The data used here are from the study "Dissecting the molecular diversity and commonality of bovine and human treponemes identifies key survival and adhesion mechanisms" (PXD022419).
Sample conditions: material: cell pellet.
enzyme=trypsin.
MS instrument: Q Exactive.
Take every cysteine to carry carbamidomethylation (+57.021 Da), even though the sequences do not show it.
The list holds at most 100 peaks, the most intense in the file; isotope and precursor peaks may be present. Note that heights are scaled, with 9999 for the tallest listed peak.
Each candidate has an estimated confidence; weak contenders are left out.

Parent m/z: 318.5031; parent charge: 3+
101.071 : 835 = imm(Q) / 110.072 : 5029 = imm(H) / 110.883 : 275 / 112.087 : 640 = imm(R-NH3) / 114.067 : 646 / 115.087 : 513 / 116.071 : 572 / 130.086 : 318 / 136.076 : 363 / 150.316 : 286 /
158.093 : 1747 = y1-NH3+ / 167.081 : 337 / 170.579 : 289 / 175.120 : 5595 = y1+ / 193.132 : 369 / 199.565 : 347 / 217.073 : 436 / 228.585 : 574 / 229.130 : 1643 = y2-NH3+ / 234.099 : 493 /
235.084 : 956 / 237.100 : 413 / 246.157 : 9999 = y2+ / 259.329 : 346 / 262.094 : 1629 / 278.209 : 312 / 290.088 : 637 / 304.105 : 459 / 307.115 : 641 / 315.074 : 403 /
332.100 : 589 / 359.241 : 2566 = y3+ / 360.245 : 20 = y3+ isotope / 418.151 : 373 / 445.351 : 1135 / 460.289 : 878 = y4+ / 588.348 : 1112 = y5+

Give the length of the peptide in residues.
A total of 8 residues.

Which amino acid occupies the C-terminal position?
R, that is, arginine.

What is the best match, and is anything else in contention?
{"NNHQTLAR": 0.99}

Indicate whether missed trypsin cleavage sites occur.
Missed cleavages: none.

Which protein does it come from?
Uncharacterized protein (HMPREF9195_01624, A0AA87NLG9, Treponema medium), residues 181 to 188.

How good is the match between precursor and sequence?
The error is +3.8 ppm relative to the theoretical m/z of 318.5019.

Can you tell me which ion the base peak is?
m/z 246.157 is due to y2+, that is, the last 2 residues (AR), charge 1+.